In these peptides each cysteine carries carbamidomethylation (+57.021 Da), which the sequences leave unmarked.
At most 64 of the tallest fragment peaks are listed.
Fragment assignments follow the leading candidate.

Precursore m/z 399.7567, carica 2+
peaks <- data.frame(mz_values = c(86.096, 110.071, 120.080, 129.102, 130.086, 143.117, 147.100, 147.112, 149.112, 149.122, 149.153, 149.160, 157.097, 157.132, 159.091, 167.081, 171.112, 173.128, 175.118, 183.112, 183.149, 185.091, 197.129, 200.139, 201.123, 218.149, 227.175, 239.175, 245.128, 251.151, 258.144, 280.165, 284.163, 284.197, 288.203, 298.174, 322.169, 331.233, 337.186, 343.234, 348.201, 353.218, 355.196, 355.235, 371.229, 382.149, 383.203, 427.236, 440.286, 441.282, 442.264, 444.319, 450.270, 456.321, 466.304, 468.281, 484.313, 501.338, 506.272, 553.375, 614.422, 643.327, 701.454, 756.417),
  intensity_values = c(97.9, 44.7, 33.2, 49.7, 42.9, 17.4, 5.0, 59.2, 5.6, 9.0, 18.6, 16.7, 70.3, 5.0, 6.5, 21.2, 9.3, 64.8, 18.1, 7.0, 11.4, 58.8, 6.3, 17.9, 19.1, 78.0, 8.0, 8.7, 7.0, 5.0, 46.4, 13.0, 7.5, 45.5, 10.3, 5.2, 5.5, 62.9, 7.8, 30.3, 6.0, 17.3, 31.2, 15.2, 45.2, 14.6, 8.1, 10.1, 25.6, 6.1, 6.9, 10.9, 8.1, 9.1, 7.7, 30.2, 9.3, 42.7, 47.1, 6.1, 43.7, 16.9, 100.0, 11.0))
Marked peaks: 86.10: immonium L/I, 129.10: y1-H2O, 130.09: y1-NH3, 147.11: y1, 200.14: y2-H2O, 201.12: y2-NH3, 218.15: y2, 258.14: b2, 331.23: y3, 343.23: a3, 353.22: b3-H2O, 371.23: b3, 440.29: a4, 450.27: b4-H2O, 468.28: b4
Candidate: KEIPLAK, 65%; alternatively PGLLSLAK, 10%; alternatively other, 25%

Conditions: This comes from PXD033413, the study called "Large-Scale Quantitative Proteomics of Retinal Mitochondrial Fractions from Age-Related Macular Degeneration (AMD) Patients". The material is from Homo sapiens. Conditions of this sample: material: retinal pigment epithelium, organelle-enriched fraction; clinical group: early AMD (Minnesota Grading System stage 2). The proteins were cleaved with trypsin. Mass spectrometer: Orbitrap Fusion Lumos.